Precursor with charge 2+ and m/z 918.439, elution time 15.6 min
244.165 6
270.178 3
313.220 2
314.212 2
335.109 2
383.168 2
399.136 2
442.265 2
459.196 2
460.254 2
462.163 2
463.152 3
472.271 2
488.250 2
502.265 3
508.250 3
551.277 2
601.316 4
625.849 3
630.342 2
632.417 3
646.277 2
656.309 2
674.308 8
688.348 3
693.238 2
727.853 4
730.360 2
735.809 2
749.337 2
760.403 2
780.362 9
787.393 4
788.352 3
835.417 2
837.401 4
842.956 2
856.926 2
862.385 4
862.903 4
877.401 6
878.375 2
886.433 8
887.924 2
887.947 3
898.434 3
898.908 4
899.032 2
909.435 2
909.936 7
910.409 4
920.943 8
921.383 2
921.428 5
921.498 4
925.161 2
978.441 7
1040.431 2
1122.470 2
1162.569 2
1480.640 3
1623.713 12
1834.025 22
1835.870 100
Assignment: LVGAM[Oxidation]GELATM[Oxidation]EEDLPK
Assignment confidence: 0.99
Other possibilities: nothing close
Chemical formula: C77H130N18O29S2
Calculated monoisotopic mass: 1834.8693 Da
Matched intensity: 54%
Bond coverage: 11 of 16
Protein: Corrinoid adenosyltransferase (Amuc_0913, B2UQL0)
Taxon: Akkermansia muciniphila
Order not fixed by the main ion series: L1-V2, A4-M5, G6-E7, D14-L15, P16-K17
Peak labels: y2 244.165, b3 270.178, a5 460.254, y4 472.271, b5 488.250, y5 601.316, b7-H2O 656.309, b7 674.308, y6 730.360, b8 787.393, y7 877.401, prec-CH4SO++ 886.433, prec-H2O++ 909.435, prec-NH3++ 909.936, y8 978.441, y10 1162.569, y15 1623.713, prec 1835.870

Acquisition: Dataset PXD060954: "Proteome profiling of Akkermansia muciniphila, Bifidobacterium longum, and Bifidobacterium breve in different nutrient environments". The sample derives from Akkermansia muciniphila ATCC BAA-835. Sample details: strain: ATCC BAA-835; treatment: monoculture; medium: BHI base medium; material: cell pellet; time: 24 h. The protease used was trypsin. The peptides were measured on timsTOF Pro.